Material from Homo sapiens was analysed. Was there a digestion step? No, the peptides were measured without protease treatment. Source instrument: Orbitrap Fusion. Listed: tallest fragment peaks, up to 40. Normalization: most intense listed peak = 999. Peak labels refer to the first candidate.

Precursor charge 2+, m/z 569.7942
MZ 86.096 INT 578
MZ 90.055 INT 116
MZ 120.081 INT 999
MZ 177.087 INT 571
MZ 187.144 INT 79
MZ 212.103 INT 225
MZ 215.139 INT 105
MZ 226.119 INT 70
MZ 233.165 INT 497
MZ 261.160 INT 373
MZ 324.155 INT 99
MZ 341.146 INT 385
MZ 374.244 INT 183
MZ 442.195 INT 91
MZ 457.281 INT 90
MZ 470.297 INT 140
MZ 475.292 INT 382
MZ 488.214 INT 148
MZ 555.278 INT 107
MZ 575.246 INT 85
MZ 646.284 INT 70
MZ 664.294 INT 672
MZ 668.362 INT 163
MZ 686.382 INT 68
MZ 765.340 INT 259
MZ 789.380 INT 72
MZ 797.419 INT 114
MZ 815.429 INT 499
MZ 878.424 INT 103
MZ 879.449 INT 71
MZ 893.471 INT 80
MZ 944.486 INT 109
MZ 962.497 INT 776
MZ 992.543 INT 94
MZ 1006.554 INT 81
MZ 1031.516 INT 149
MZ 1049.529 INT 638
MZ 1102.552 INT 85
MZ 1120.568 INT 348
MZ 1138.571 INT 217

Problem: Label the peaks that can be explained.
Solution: Imm-L/I = 86.096, y1 = 90.055, Imm-F = 120.081, y2 = 177.087, int. LT-CO = 187.144, int. PN = 212.103, int. LT = 215.139, a2 = 233.165, b2 = 261.160, y3 = 324.155, int. PNE = 341.146, b3 = 374.244, int. TPNE = 442.195, b4-H2O = 457.281, b4 = 475.292, int. PNEF = 488.214, int. PNEFS = 575.246, y6-H2O = 646.284, y6 = 664.294, b6 = 686.382, y7 = 765.340, b7-H2O = 797.419, b7 = 815.429, y8 = 878.424, b8-H2O = 944.486, b8 = 962.497, b9-H2O = 1031.516, b9 = 1049.529, precursor = 1138.571

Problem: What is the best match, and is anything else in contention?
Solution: FILTPNEFSA
How sure: confident, 99%

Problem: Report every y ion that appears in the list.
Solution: y1, y2, y3, y6, y7 and y8.